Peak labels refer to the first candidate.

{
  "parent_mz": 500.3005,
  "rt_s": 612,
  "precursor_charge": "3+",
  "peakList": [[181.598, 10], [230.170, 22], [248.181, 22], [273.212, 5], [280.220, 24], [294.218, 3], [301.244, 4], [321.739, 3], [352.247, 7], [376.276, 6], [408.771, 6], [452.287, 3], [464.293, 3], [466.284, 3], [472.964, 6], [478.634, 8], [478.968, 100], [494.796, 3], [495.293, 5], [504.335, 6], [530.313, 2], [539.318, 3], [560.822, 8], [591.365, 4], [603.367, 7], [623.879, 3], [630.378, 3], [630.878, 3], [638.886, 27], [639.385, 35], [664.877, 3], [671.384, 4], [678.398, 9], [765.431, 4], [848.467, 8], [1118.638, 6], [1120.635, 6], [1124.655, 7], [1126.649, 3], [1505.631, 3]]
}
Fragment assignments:
478.968  parent-CH4SO+++
230.170  cleaved tag
678.398  y5
848.467  y7-CH4SO
376.276  y1
504.335  y3
765.431  y6
591.365  y4
294.218  b1++
Putative peptide: (tmt)-K(tmt)M(ox)SSSGAK(tmt)
Probability: 90%
Runners-up: none found
Mods: a TMT 6/10/11-plex tag on the N-terminus, a TMT 6/10/11-plex tag on K1, oxidation on M2 and a TMT 6/10/11-plex tag on K8; Elemental formula: C55[13C]12H118N13[15N]3O19S; Mass error: +0.2 ppm; Backbone bonds with an ion: 6 of 7; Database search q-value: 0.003; Measured neutral mass: 1497.880 Da; Residues the ladder does not order: G6-A7

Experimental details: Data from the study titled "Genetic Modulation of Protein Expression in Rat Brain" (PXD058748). Sample from Rattus norvegicus. Conditions of this sample: material: whole brain. Enzyme: trypsin. The peptide ions were fragmented by HCD; the mass spectrometer was Orbitrap Fusion.